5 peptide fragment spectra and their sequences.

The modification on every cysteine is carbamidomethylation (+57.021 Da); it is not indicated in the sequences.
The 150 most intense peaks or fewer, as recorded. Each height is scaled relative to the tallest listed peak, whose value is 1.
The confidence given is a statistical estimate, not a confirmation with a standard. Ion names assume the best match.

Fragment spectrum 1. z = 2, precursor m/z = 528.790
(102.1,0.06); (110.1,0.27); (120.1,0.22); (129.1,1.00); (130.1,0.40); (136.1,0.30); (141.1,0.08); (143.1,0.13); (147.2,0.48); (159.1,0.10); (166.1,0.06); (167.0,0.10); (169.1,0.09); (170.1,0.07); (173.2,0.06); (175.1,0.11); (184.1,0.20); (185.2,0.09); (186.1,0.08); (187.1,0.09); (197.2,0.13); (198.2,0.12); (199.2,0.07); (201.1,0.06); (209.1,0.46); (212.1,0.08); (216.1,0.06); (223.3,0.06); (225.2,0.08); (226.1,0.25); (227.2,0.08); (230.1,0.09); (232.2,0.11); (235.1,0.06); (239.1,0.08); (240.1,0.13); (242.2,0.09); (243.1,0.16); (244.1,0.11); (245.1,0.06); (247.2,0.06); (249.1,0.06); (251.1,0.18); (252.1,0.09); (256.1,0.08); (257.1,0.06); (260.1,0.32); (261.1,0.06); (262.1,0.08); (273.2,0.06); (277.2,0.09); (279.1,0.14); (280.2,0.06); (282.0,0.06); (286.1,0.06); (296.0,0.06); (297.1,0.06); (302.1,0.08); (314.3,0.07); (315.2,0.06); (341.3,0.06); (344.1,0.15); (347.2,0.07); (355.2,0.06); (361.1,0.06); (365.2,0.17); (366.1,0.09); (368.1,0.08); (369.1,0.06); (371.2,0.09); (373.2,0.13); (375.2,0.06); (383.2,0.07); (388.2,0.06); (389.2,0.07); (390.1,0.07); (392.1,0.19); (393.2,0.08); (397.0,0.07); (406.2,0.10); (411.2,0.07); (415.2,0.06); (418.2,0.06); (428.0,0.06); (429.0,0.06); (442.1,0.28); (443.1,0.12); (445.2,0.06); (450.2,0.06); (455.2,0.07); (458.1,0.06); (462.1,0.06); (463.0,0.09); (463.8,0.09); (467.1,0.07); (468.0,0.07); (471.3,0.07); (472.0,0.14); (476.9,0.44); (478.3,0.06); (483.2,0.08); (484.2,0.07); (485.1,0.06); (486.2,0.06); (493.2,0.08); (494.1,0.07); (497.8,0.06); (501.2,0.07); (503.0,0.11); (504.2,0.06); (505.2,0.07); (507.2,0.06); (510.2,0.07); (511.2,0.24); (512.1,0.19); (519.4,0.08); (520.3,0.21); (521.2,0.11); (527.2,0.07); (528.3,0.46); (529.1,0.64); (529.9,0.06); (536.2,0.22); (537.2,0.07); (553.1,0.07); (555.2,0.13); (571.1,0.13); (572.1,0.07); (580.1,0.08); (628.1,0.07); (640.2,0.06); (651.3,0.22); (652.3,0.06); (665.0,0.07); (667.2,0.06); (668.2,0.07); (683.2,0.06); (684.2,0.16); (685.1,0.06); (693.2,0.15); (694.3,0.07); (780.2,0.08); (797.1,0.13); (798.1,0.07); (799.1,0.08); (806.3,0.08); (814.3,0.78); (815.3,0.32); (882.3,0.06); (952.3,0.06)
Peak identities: y1 +K (147.2) | y2 +L (260.1) | y3 +I (373.2) | y4 +Y (536.2) | y5 +N(deam) (651.3) | y6 +Y (814.3) | b3 +NKY (406.2) | b5 +N(deam)Y (684.2) | y1-H2O (129.1) | y3-H2O (355.2) | b2-NH3 (226.1) | b3-H2O (388.2) | b3-NH3 (389.2) | b5-NH3 (667.2) | a4 (493.2) | b2 or y2-NH3 (243.1) | imm. Y (136.1) | y4 isotope (537.2) | y5 isotope (652.3) | b5 isotope (685.1) | y6 isotope (815.3)
Sequences that fit: {"NKYN(deam)YILK": "99%"}

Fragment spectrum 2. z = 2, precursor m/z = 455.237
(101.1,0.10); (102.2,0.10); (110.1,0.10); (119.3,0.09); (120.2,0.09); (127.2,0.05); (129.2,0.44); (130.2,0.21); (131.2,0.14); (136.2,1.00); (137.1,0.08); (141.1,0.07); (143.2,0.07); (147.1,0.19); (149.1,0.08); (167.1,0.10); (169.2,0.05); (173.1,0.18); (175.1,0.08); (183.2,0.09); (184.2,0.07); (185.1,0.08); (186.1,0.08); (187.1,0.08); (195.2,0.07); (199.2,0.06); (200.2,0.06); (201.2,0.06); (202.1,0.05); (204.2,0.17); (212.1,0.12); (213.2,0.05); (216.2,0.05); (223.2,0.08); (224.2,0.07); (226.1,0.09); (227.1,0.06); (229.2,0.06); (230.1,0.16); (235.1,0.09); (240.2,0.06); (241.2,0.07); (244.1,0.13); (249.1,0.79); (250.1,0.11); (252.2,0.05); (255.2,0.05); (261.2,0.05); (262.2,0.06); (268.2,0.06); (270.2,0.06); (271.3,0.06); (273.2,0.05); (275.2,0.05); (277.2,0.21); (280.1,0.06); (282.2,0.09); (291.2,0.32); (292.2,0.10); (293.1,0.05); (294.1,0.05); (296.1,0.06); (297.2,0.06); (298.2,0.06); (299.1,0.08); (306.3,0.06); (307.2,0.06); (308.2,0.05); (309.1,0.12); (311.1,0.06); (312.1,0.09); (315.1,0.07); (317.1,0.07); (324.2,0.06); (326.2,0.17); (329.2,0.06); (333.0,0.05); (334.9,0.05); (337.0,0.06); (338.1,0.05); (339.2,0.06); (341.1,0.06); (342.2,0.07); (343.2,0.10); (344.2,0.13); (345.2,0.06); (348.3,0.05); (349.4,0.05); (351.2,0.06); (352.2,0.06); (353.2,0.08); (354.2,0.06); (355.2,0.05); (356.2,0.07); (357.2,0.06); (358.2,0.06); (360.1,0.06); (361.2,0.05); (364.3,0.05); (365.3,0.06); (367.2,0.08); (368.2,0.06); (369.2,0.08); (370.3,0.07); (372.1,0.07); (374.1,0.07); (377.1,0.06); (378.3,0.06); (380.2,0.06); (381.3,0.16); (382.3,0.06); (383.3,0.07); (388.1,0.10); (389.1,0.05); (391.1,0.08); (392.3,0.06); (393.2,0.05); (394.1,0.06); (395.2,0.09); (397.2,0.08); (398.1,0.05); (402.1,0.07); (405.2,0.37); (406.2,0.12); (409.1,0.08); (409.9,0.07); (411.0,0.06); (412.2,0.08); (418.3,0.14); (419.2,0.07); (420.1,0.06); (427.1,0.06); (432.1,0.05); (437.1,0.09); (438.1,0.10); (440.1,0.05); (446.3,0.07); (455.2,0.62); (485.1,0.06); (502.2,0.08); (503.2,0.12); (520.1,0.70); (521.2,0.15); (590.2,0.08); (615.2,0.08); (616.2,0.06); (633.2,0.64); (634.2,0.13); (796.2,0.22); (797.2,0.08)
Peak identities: y1 +K (147.1) | y2 +G (204.2) | y3 +S (291.2) | y4 +N (405.2) | y5 +N(deam) (520.1) | y6 +I (633.2) | y7 +Y (796.2) | b2 +IY (277.2) | y1-H2O (129.2) | y5-H2O (502.2) | y5-NH3 (503.2) | a2 (249.1) | imm. Y (136.2) | y4 isotope (406.2) | y5 isotope (521.2) | y6 isotope (634.2) | y7 isotope (797.2)
Sequences that fit: {"IYIN(deam)NSGK": "85%", "IYINN(deam)SGK": "15%"}

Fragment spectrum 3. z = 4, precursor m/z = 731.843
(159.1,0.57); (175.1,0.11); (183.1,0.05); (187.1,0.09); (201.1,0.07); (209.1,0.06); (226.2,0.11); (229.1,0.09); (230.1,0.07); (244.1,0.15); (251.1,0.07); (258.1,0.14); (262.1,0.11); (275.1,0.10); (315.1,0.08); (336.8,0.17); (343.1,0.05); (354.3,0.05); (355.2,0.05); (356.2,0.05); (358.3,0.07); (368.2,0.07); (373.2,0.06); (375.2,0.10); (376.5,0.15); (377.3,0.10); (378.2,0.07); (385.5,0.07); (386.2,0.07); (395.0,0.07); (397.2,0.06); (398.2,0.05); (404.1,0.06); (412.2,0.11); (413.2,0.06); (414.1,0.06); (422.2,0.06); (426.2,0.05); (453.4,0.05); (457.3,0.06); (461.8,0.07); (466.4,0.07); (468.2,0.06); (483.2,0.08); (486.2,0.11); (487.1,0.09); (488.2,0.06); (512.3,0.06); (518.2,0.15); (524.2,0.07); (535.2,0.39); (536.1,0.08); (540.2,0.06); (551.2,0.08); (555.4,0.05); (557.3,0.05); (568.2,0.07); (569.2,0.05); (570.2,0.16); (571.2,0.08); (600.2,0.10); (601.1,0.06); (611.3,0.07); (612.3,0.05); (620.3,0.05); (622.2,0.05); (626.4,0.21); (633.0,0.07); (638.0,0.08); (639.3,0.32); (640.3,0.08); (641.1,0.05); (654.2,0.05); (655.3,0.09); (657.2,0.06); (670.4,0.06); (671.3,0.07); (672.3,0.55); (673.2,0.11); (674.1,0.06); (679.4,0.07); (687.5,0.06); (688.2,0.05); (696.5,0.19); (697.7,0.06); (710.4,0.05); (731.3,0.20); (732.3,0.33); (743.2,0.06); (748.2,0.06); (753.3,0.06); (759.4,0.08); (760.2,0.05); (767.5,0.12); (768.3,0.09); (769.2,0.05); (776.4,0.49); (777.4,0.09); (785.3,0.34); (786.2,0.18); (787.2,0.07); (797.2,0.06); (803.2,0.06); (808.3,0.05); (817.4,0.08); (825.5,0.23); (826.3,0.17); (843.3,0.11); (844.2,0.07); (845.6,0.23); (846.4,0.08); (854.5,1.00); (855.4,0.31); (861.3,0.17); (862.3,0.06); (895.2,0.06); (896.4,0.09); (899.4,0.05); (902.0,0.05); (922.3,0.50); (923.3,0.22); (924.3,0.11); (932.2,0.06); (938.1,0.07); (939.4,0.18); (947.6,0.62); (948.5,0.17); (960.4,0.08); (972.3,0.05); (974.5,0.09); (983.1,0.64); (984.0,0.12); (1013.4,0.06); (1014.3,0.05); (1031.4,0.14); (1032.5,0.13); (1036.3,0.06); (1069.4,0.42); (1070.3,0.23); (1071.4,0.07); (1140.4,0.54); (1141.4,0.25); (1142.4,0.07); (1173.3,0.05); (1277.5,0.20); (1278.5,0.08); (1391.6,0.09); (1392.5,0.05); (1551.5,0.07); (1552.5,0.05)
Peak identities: y1 +R (175.1) | y2 +S (262.1) | y3 +I (375.2) | y4 +C (535.2) | y5 +H (672.3) | y5++ (336.8) | y6 +L (785.3) | y7 +H (922.3) | y8 +F (1069.4) | y9 +A (1140.4) | y10 +H (1277.5) | y10++ (639.3) | y11 +N (1391.6) | y11++ (696.5) | y12 +C (1551.5) | y12++ (776.4) | y14++ +GV (854.5) | y15++ +W (947.6) | y16++ +A (983.1) | b2 +ID (229.1) | b4 +KE (486.2) | b5 +N (600.2) | b7 +CT (861.3) | b8 +V (960.4) | b9 +A (1031.4) | y5-H2O (654.2) | b7-H2O (843.3) | a2 (201.1) | y4-NH3 or y12+++ (518.2) | b13++ or y12-H2O++ (767.5) | imm. W (159.1) | y4 isotope (536.1) | y5 isotope (673.2) | y6 isotope (786.2) | b7 isotope (862.3) | y7 isotope (923.3) | y9 isotope (1141.4) | y10 isotope (1278.5) | y11 isotope (1392.5) | y12 isotope (1552.5)
Sequences that fit: {"IDKENCTVAWGVCNHAFHLHCISR": "99%"}

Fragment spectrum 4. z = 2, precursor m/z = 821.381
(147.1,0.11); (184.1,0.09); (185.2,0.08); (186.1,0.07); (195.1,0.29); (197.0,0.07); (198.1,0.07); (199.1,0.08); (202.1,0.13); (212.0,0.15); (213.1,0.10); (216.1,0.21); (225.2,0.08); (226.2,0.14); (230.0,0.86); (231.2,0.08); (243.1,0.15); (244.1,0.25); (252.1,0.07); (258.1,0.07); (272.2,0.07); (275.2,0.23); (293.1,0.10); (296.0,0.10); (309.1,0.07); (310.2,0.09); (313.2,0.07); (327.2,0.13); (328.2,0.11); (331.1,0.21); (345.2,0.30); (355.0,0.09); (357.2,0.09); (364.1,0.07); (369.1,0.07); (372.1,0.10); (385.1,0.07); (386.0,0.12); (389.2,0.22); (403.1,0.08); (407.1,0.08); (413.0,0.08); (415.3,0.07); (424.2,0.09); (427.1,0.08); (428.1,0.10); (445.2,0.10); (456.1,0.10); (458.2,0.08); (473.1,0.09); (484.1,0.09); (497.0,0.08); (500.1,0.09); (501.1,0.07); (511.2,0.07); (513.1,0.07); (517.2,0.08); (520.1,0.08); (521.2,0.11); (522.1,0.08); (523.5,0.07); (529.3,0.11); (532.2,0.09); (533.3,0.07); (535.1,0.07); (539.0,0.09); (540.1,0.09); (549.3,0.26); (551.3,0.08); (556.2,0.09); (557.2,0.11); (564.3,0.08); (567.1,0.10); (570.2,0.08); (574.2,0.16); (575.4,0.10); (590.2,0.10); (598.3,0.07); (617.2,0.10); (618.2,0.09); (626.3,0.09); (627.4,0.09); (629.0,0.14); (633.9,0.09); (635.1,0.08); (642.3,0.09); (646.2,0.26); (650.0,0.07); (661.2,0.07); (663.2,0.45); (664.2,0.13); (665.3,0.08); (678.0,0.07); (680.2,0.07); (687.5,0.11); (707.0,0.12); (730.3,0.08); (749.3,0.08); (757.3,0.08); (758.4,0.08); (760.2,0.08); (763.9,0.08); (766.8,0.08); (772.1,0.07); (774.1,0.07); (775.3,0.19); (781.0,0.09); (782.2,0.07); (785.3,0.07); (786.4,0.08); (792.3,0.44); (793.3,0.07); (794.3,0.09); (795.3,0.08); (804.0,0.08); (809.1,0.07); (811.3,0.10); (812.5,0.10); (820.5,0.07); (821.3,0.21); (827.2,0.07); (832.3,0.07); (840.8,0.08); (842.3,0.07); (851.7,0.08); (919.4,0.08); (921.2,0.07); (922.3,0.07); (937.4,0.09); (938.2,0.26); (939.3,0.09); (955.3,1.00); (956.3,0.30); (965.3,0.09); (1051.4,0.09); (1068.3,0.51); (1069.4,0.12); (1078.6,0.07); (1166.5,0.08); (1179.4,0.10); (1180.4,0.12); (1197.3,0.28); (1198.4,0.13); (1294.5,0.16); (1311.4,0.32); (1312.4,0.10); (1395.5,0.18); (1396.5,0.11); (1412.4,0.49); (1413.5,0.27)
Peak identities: y1 +K (147.1) | y2 +K (275.2) | y3 +N (389.2) | y4 +C (549.3) | y5 +N (663.2) | y6 +E (792.3) | y7 +Y (955.3) | y8 +I (1068.3) | y9 +E (1197.3) | y10 +N (1311.4) | y11 +T (1412.4) | y11++ (707.0) | b2 +TQ (230.0) | b3 +T (331.1) | b4 +N (445.2) | b5 +E (574.2) | y2-NH3 (258.1) | y3-NH3 (372.1) | y4-NH3 (532.2) | y5-NH3 (646.2) | y6-NH3 (775.3) | y7-H2O (937.4) | y8-NH3 (1051.4) | y10-NH3 (1294.5) | b2-H2O (212.0) | b3-H2O (313.2) | b4-H2O (427.1) | b4-NH3 (428.1) | b5-H2O (556.2) | b5-NH3 (557.2) | b7-H2O (832.3) | a2 (202.1) | precursor-H2O++ (812.5) | y5 isotope (664.2) | y6 isotope (793.3) | y7 isotope (956.3) | y8 isotope (1069.4) | y9 isotope (1198.4) | y10 isotope (1312.4) | y11 isotope (1413.5)
Sequences that fit: {"TQTNEIYENCNKK": "99%"}

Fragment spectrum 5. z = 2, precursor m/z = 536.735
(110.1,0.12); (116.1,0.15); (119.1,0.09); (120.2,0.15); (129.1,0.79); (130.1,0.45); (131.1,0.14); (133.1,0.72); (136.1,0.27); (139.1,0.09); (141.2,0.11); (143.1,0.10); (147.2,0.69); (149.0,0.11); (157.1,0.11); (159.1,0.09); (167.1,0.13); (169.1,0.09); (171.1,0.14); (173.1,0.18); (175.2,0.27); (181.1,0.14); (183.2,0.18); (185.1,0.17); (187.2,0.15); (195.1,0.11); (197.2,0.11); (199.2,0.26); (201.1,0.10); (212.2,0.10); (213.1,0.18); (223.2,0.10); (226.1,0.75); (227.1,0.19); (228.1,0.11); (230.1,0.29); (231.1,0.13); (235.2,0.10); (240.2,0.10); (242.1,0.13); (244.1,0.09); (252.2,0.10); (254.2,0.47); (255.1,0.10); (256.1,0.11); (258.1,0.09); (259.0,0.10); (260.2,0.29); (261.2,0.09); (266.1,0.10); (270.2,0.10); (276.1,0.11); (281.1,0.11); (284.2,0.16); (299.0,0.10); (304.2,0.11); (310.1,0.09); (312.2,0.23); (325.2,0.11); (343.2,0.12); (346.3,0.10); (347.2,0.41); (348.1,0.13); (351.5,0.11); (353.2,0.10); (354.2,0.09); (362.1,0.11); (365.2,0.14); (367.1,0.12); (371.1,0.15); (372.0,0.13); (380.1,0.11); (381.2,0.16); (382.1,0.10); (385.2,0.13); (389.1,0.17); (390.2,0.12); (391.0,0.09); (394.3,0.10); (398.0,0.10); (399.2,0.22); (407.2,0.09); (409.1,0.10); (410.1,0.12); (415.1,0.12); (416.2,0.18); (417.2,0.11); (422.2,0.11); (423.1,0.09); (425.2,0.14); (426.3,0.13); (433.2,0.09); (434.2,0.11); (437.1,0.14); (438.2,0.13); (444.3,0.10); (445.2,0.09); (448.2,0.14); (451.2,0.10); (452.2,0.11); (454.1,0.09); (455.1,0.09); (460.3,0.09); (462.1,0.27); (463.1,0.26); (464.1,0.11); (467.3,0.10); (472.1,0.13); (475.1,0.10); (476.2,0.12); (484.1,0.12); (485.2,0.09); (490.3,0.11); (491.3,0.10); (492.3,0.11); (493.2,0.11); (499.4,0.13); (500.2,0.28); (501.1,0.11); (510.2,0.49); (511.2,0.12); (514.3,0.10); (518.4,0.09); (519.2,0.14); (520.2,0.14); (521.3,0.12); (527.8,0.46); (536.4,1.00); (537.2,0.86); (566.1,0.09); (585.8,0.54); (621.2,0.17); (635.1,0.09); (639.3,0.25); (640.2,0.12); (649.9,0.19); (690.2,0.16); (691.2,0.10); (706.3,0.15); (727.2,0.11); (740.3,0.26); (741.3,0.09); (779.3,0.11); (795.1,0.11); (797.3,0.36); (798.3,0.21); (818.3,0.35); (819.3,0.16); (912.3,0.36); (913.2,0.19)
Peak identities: y1 +K (147.2) | y2 +I (260.2) | y3 +S (347.2) | y4 +Y (510.2) | y5 +E (639.3) | y6 +T (740.3) | y7 +G (797.3) | y8 +N(deam) (912.3) | b4 (434.2) | y1-H2O (129.1) | y2-H2O (242.1) | b2-NH3 (259.0) | a1 (133.1) | precursor-H2O++ (527.8) | imm. Y (136.1) | y4 isotope (511.2) | y5 isotope (640.2) | y6 isotope (741.3) | y7 isotope (798.3) | y8 isotope (913.2)
Sequences that fit: {"CN(deam)GTEYSIK": "99%"}

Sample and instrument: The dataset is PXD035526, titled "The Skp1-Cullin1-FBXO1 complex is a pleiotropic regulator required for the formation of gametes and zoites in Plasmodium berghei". Organism: Plasmodium berghei anka. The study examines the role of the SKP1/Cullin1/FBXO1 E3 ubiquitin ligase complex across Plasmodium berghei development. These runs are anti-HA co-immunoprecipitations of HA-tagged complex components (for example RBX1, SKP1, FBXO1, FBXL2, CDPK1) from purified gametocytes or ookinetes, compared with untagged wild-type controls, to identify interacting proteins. Fragment m/z values are accurate only to about 0.5.